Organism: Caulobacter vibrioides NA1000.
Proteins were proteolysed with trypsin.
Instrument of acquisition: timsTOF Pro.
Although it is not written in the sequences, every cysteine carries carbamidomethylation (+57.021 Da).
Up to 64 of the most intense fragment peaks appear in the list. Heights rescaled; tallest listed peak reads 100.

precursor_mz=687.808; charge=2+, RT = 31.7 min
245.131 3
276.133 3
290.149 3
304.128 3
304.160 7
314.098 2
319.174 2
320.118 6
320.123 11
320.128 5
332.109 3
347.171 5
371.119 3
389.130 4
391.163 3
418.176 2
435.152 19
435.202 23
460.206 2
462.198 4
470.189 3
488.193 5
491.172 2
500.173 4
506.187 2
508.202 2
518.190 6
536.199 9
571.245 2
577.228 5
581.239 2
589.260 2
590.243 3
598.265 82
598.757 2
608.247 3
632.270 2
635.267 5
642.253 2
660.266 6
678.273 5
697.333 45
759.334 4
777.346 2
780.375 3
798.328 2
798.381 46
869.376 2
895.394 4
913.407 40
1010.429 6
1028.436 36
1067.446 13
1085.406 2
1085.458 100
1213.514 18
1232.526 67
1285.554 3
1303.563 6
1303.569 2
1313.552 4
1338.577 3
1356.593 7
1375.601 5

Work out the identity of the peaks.
y2	304.16
y3	435.20
y4	598.27
y5	697.33
y6	798.38
y7	913.41
y8	1028.44
y9	1085.46
y10	1232.53
y11	1303.56
b3	290.15
b4	347.17
b5	462.20
b6	577.23
b7	678.27
b8	777.35
y3-NH3	418.18
y4-NH3	581.24
y6-H2O	780.38
y7-H2O	895.39
y8-H2O	1010.43
y9-H2O	1067.45
y10-NH3(2+)	608.25
y11-H2O	1285.55
b7-H2O	660.27
b8-H2O	759.33
a4	319.17
int AFG	276.13
int DDT-H2O	314.10
int FGD	320.12
int DDT	332.11
int GDDT	389.13
int AFGD	391.16
int FGDD	435.15

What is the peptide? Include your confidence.
AAFGDDTVYMER (secure, 99%)

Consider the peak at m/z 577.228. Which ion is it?
m/z 577.228 corresponds to b6, i.e. the first 6 residues (AAFGDD), charge 1+.

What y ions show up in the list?
y2, y3, y4, y5, y6, y7, y8, y9, y10 and y11.